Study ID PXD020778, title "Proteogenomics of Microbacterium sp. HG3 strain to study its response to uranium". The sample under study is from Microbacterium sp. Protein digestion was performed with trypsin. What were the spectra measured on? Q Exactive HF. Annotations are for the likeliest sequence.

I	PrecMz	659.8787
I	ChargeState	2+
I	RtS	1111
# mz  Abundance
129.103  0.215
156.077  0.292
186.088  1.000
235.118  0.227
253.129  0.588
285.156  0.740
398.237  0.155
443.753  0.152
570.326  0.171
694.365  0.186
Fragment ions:
156.08 y1
253.13 y2
186.09 b2
285.16 b3
398.24 b4
235.12 y2-H2O
Peptide matches:
* GQVIVKPGSVTPH | 99%
PTMs: none | Calculated mass: 1317.7405 Da | Explained intensity: 81% | Backbone bonds with an ion: 5 of 12 | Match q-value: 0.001 | Peptide ends: one end was not made by the enzyme